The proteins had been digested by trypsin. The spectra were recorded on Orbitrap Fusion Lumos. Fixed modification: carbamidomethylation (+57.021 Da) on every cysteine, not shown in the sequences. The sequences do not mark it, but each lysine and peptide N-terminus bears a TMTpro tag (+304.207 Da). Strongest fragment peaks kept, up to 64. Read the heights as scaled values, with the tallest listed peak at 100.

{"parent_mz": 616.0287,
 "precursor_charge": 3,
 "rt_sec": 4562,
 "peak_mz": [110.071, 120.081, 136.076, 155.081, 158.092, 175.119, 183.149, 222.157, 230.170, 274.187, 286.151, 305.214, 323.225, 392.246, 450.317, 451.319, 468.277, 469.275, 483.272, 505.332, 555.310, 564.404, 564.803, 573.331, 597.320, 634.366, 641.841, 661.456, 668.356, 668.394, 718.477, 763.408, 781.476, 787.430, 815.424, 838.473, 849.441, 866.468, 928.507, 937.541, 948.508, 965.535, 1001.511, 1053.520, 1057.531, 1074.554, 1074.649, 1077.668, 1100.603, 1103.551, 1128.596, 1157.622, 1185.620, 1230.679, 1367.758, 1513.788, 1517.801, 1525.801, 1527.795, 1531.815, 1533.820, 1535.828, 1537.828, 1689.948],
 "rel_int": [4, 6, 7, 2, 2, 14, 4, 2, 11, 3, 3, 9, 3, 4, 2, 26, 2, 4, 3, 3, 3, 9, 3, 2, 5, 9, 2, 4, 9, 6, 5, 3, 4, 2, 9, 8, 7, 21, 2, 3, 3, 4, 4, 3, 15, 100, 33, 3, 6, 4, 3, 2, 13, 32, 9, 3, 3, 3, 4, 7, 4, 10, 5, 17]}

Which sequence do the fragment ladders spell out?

Since the precursor at m/z 616.0287 has charge 3+, its neutral mass is 1845.064 Da.

y series read C-terminus first; origin at water plus a proton (19.018):
y1 451.319: +432.301 = K(+304.21)
y2 564.404: +113.085 = L/I
y3 661.456: +97.052 = P
y4 718.477: +57.021 = G
From the last y ion up to MH+: 1127.59 = residues left unassigned

Take a proton (1.007) as the start and read the b series from the N-terminus:
b ion 866.468: +865.461 = residues left unassigned
b ion 965.535: +99.067 = V
b ion 1128.596: +163.061 = Y
b ion 1185.620: +57.024 = G
Delta mass, final b ion to full peptide (MH+ minus water): 642.44 = residues left unassigned

Partial sequence: [865.461 Da]VYGPLK. L is written for L/I.

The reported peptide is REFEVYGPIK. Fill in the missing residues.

- (+304.21)-REFE: calculated 865.462, observed 865.461
Whole peptide: calculated 1845.065 Da, measured 1845.064.

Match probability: 99%
Annotation:
  451.319 y1
  866.468 b4
  1185.620 b7
  564.404 y2
  1367.758 y9-H2O
  305.214 tag ion
  838.473 a4
  136.076 immonium Y
  849.441 b4-NH3
  120.081 immonium F
  1100.603 a6
  718.477 y4
  661.456 y3
  965.535 b5
  1128.596 b6
  564.803 b6++
  948.508 b5-NH3
  483.272 b5++
  937.541 a5
  641.841 b8++
  1157.622 a7
  573.331 b2-NH3
Likely interfering peptide: YEAFLQR [z=2] - y1 175.119, b2 597.320, y5 634.366, b3 668.356, y6 763.408, b4 815.424, b5 928.507